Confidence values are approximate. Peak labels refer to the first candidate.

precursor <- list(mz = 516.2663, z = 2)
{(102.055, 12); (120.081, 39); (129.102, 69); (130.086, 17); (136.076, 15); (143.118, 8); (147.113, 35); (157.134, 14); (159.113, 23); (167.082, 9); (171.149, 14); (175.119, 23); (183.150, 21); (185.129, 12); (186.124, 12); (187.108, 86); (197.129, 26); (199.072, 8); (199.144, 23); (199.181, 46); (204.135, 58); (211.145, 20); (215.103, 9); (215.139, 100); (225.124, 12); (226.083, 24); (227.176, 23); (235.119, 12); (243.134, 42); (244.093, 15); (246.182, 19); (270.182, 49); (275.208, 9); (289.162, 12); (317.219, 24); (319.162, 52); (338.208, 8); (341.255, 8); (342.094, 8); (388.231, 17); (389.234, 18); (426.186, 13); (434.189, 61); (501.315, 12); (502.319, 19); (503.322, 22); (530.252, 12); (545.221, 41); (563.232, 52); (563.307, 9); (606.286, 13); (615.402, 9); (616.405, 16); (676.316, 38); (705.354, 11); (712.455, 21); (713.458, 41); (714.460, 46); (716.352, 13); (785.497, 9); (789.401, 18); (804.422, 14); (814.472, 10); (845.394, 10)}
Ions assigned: 102.055 a1; 129.102 y1-H2O; 130.086 y1-NH3; 147.113 y1; 186.124 y2-H2O; 187.108 y2-NH3; 199.181 int(LL-CO); 204.135 y2; 215.139 a2; 225.124 b2-H2O; 227.176 int(LL); 243.134 b2; 319.162 y3; 338.208 b3-H2O; 434.189 y4; 545.221 y5-H2O; 563.232 y5; 676.316 y6; 789.401 y7
Peptide: ELLIEN[Deamidated]DGK 99%
Elemental formula: C44H74N10O18
Precursor mass error: -0.2 ppm
Cleavages seen: 7 of 8
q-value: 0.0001
Protein: OmpA family protein (HMPREF0397_0908, D5RCH3)
Position in protein: 232-240
Observed mass: 1030.518 Da

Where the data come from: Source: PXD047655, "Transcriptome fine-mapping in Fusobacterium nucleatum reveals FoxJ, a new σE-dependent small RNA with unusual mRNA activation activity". Source organism: Fusobacterium nucleatum subsp. nucleatum ATCC 23726. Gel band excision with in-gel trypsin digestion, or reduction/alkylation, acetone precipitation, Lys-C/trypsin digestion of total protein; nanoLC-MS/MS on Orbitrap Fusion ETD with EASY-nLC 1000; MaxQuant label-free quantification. Sample conditions: strain: ATCC 23726; material: cells; genome: NZ_CP028109.1. Proteins were proteolysed with trypsin. These are HCD spectra acquired on Orbitrap Fusion.